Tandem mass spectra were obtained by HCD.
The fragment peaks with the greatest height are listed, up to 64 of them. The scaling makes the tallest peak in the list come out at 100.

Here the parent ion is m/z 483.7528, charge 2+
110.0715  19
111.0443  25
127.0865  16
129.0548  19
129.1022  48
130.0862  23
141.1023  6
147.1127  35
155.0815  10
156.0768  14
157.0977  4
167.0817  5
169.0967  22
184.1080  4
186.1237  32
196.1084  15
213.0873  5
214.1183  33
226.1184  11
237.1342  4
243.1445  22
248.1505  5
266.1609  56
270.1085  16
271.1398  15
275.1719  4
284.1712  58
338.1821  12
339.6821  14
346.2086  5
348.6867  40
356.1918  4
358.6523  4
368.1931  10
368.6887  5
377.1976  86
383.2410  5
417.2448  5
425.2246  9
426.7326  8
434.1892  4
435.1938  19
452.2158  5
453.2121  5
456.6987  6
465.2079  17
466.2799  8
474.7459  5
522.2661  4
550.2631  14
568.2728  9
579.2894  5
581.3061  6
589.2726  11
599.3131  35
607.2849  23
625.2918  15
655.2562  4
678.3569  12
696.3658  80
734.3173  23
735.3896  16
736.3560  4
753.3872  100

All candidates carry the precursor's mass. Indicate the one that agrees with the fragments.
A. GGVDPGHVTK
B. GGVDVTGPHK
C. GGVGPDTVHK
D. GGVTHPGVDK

C, peptide GGVGPDTVHK. The b and y ion matches total 5 for A, 6 for B, 12 for C and 5 for D.

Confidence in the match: very strong
Identified fragments:
110.0715 H immonium
127.0865 internal GP-CO
129.1022 y1-H2O
130.0862 y1-NH3
147.1127 y1
155.0815 internal GP
157.0977 internal GV
186.1237 a3
196.1084 b3-H2O
213.0873 internal PD
214.1183 b3
237.1342 internal VH
243.1445 a4
266.1609 y2-H2O
270.1085 internal GPD
271.1398 b4
284.1712 y2
338.1821 internal TVH
339.6821 y6-H2O 2+
348.6867 y6 2+
368.1931 b5
368.6887 y7-NH3 2+
377.1976 y7 2+
383.2410 y3
426.7326 y8 2+
453.2121 internal DTVH
465.2079 b6-H2O
466.2799 y4-H2O
474.7459 precursor-H2O 2+
550.2631 internal PDTVH
581.3061 y5-H2O
599.3131 y5
678.3569 y6-H2O
696.3658 y6
736.3560 y7-NH3
753.3872 y7